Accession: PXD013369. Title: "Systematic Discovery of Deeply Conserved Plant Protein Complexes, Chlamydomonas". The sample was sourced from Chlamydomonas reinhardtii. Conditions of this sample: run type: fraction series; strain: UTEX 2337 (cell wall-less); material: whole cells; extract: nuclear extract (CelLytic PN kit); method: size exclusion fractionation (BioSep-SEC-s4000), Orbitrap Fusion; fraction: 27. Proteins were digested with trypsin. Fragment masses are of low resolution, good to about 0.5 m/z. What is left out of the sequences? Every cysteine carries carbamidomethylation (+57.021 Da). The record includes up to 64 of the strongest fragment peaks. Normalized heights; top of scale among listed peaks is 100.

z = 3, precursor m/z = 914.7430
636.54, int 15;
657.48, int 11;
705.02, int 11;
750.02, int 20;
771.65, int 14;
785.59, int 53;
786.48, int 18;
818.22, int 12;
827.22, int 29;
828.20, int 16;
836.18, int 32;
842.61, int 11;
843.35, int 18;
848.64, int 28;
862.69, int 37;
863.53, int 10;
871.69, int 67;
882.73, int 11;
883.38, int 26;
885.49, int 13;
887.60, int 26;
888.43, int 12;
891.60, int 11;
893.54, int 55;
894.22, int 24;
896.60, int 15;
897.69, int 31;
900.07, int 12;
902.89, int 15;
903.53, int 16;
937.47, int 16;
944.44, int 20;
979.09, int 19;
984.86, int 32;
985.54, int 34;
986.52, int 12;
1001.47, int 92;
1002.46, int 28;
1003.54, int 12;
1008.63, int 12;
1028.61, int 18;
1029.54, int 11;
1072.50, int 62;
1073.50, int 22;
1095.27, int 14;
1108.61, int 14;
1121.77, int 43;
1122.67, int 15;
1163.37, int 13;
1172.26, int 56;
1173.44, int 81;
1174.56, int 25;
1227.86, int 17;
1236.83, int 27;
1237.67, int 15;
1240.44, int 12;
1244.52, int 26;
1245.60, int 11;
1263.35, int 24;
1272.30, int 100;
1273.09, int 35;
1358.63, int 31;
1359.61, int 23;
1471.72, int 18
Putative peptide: AQAETGEVKGHYLNATAGTCEEMM[Oxidation]K (tentative) / AQAETGEVKGHYLNATAGTCEEM[Oxidation]MK (tentative)
From protein: Ribulose bisphosphate carboxylase large chain (rbcL, P00877); Residues: 228-252; Species: Chlamydomonas reinhardtii
Labelled peaks (top candidate):
b12^2+	636.54
b14^2+	750.02
b15^2+	785.59
y14^2+	818.22
b16^2+	836.18
y6	843.35
b17-18^2+	862.69
b17^2+	871.69
b18^2+	900.07
y7	944.44
y17^2+	979.09
y8	1001.47
y8 isotope	1002.46
y18^2+	1028.61
y9	1072.50
y9 isotope	1073.50
b21^2+	1095.27
b11	1108.61
y20^2+	1121.77
y21^2+	1172.26
y10	1173.44
y10 isotope	1174.56
y22^2+	1236.83
y11	1244.52
y11 isotope	1245.60
y23^2+	1272.30
y12	1358.63
y12 isotope	1359.61
y13	1471.72